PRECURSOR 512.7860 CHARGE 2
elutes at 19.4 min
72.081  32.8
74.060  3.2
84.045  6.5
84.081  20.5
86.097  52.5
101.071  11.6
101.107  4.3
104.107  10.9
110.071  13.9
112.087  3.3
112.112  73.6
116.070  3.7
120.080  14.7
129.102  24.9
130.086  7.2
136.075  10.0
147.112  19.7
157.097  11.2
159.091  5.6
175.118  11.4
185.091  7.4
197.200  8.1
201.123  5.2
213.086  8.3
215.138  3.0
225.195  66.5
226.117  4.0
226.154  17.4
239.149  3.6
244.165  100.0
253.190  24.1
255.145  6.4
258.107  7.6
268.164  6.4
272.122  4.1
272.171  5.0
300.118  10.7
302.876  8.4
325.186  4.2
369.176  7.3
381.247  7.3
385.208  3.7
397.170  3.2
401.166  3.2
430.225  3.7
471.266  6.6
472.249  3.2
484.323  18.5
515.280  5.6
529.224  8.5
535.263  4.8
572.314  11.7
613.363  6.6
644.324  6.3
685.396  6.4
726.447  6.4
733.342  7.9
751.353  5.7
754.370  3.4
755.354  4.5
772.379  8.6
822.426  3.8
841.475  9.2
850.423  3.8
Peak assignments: [(147.112, "y1 +K"), (244.165, "y2 +P"), (515.280, "y5 +GVD"), (644.324, "y6 +E"), (772.379, "y7 +Q"), (253.190, "b2 +(+26)-IL"), (381.247, "b3 +Q"), (129.102, "y1-H2O"), (130.086, "y1-NH3"), (226.154, "y2-H2O"), (754.370, "y7-H2O"), (755.354, "y7-NH3"), (112.112, "a1"), (225.195, "a2"), (157.097, "int GV"), (185.091, "int DP-CO"), (213.086, "int DP"), (258.107, "int QE"), (272.122, "int GVD"), (369.176, "int GVDP"), (401.166, "int EGVD"), (72.081, "Imm-V"), (84.045, "Imm-E-H2O"), (84.081, "Imm-K-NH3"), (86.097, "Imm-L/I"), (101.071, "Imm-Q"), (101.107, "Imm-K")]
Putative peptide: (+26)-ILQEGVDPK [85%]
Precursor mass error: -2.5 ppm | Intensity explained: 68% | Bond coverage: 5 of 8 | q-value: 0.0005 | Protein match: Trifunctional enzyme subunit alpha, mitochondrial (Hadha, Q8BMS1) | Protein positions: 561-569 | Organism: Mus musculus | Order taken from the database: I1-L2, G5-D7

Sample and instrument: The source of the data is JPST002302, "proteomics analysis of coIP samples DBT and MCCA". The sample was taken from Mus musculus. Protein digestion was performed with trypsin. Mass spectrometer: Q Exactive. Fragmentation method: HCD.